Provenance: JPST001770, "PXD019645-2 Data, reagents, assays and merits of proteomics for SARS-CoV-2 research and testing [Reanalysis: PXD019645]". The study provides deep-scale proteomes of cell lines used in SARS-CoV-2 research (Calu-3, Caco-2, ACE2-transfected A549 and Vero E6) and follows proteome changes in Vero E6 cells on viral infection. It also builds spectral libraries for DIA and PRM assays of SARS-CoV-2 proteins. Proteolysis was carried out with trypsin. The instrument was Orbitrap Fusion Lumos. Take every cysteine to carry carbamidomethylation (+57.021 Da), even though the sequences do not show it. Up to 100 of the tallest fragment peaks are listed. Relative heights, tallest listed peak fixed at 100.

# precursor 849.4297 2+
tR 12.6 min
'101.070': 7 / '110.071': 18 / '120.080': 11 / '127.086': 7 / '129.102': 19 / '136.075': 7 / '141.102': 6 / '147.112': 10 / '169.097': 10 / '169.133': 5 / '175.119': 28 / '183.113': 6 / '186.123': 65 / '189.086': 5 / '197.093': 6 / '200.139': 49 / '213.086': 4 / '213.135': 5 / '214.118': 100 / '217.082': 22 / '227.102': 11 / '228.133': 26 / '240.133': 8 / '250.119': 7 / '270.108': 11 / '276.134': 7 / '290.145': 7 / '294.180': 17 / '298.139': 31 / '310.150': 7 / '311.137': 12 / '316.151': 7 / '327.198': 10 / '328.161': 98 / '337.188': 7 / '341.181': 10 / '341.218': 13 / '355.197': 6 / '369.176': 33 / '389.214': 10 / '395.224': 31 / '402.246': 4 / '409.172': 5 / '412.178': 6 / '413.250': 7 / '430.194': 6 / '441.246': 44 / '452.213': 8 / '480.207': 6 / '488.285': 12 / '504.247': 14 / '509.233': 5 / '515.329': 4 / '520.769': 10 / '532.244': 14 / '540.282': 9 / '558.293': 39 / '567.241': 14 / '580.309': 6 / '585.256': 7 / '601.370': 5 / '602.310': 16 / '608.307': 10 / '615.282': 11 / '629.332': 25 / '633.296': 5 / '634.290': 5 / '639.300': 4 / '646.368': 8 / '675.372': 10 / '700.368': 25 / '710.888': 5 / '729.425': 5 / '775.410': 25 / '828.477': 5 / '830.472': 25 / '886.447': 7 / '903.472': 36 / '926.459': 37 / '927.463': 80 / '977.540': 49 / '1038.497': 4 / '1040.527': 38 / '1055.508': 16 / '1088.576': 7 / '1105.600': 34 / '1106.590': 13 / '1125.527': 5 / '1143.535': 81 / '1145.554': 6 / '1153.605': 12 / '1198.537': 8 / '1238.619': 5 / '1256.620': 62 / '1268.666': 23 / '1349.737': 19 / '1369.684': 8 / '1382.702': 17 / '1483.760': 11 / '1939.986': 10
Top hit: TDVNYQFTQIVVDR 0.99
Molecular formula: C75H116N20O25; Theoretical neutral mass: 1696.8420 Da; Mass error: +1.6 ppm; Share of listed intensity explained: 19%; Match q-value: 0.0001; Neutral mass: 1696.845 Da
Fragment assignments:
m/z 175.119: y(1)
m/z 290.145: y(2)
m/z 389.214: y(3)
m/z 488.285: y(4)
m/z 601.370: y(5)
m/z 729.425: y(6)
m/z 830.472: y(7)
m/z 977.540: y(8)
m/z 1105.600: y(9)
m/z 1268.666: y(10)
m/z 1382.702: y(11)
m/z 217.082: b(2)
m/z 316.151: b(3)
m/z 430.194: b(4)
m/z 1088.576: y(9)-NH3
m/z 298.139: b(3)-H2O
m/z 412.178: b(4)-H2O
m/z 189.086: a(2)
m/z 101.070: imm Q
m/z 120.080: imm F
m/z 136.075: imm Y